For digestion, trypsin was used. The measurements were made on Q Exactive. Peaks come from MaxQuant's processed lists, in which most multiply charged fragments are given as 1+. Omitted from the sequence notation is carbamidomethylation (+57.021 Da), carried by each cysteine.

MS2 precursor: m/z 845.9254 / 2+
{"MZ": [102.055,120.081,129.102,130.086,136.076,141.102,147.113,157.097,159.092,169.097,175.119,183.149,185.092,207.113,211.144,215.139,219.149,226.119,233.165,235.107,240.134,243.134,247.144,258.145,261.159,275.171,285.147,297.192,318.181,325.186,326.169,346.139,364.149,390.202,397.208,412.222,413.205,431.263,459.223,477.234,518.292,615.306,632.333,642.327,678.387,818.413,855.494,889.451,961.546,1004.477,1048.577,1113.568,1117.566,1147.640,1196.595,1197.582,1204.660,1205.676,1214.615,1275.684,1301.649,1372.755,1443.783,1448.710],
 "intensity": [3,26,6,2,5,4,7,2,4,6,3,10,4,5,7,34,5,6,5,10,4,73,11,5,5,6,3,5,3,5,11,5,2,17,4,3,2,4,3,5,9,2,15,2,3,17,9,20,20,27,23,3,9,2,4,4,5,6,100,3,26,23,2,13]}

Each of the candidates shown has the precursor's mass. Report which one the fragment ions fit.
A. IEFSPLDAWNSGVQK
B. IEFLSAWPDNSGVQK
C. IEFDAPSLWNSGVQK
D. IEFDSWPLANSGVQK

A
The b and y ion matches total 15 for A, 9 for B, 10 for C and 9 for D.

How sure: 0.99
What each peak is: 147.113 is y1 +K, 275.171 is y2 +Q, 431.263 is y4 +GV, 518.292 is y5 +S, 632.333 is y6 +N, 818.413 is y7 +W, 889.451 is y8 +A, 1004.477 is y9 +D, 1117.566 is y10 +L, 1214.615 is y11 +P, 1301.649 is y12 +S, 1448.710 is y13 +F, 243.134 is b2 +IE, 390.202 is b3 +F, 477.234 is b4 +S, 129.102 is y1-H2O, 130.086 is y1-NH3, 258.145 is y2-NH3, 615.306 is y6-NH3, 1196.595 is y11-H2O, 1197.582 is y11-NH3, 642.327 is y12-H2O++, 459.223 is b4-H2O, 215.139 is a2, 157.097 is int. GV, 183.149 is int. PL-CO, 185.092 is int. SP, 207.113 is int. FS-CO, 211.144 is int. PL, 235.107 is int. FS, 326.169 is int. PLD, 346.139 is int. EFS-H2O, 364.149 is int. EFS, 397.208 is int. PLDA, 413.205 is int. SPLD, 102.055 is imm. E, 120.081 is imm. F, 159.092 is imm. W